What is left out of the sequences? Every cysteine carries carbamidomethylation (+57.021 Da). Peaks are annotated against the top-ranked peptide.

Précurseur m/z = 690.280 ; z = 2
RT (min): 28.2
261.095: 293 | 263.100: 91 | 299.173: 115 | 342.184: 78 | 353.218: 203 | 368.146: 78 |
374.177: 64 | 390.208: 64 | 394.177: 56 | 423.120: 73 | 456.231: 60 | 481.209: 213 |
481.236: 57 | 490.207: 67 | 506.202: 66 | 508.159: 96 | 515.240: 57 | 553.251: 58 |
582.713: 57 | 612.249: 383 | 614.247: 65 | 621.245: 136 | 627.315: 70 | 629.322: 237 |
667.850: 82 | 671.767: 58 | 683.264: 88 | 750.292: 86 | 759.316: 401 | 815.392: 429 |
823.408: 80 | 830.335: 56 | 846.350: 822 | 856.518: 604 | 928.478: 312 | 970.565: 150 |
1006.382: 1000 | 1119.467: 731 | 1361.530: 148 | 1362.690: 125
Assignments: 394.177 = y3 +CSK | 481.209 = y4 +S | 612.249 = y5 +M | 759.316 = y6 +F | 846.350 = y7 +S | 1006.382 = y8 +C | 1119.467 = y9 +L | 374.177 = b3 +MEL | 621.245 = b5 +CS | 750.292 = b6-18
Putative IDs:
1) MELCSFMSCSK (99%)
Mods: only the fixed ones
Calculated monoisotopic mass: 1378.5390 Da
Explained intensity: 49%
Backbone bonds with an ion: 7 of 10
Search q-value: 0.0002
Observed mass: 1378.545 Da

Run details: Enzymatic digestion was performed using trypsin. Run on timsTOF Pro.